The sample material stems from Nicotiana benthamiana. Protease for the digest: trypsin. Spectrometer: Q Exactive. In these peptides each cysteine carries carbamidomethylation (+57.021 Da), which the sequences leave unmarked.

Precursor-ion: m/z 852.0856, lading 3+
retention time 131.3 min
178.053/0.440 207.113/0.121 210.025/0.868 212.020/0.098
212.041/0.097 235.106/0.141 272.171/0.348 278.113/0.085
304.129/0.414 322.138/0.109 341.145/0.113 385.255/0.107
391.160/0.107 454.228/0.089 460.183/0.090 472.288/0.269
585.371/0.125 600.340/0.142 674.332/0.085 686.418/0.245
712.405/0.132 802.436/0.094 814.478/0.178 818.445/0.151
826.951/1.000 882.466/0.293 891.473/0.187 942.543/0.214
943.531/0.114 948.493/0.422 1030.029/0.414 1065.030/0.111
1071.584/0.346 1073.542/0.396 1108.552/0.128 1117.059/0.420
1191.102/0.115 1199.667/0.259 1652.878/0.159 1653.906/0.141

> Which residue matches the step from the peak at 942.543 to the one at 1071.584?
The gap equals 129.041 and corresponds to glutamate (E), which has a residue mass of 129.043.

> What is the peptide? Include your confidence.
{"SSFSSYNEPDQLKEQQTLSLPR": "firm, 99%"}

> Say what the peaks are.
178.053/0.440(unassigned) 207.113/0.121(int(SF-CO)) 210.025/0.868(unassigned) 212.020/0.098(unassigned)
212.041/0.097(unassigned) 235.106/0.141(int(SF)) 272.171/0.348(y2) 278.113/0.085(int(YN))
304.129/0.414(b3-H2O) 322.138/0.109(b3) 341.145/0.113(int(NEP)) 385.255/0.107(y3)
391.160/0.107(b4-H2O) 454.228/0.089(int(PDQL)) 460.183/0.090(unassigned) 472.288/0.269(y4)
585.371/0.125(y5) 600.340/0.142(y10++) 674.332/0.085(unassigned) 686.418/0.245(y6)
712.405/0.132(y12-NH3++) 802.436/0.094(unassigned) 814.478/0.178(y7) 818.445/0.151(y14-NH3++)
826.951/1.000(y14++) 882.466/0.293(y15-H2O++) 891.473/0.187(y15++) 942.543/0.214(y8)
943.531/0.114(unassigned) 948.493/0.422(y16++) 1030.029/0.414(y17++) 1065.030/0.111(y18-NH3++)
1071.584/0.346(y9) 1073.542/0.396(y18++) 1108.552/0.128(y19-NH3++) 1117.059/0.420(y19++)
1191.102/0.115(unassigned) 1199.667/0.259(y10) 1652.878/0.159(unassigned) 1653.906/0.141(unassigned)

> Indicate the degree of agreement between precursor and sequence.
Taking 852.0855 as the calculated m/z, the error equals +0.1 ppm.

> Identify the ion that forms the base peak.
Identity of m/z 826.951: y14++ - the last 14 residues (PDQLKEQQTLSLPR), charge 2+.

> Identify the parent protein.
DEAD-box ATP-dependent RNA helicase 50 isoform X1 (LOC104217536, A0A1U7VDH0, Nicotiana sylvestris), residues 166 to 187.

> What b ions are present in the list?
b3.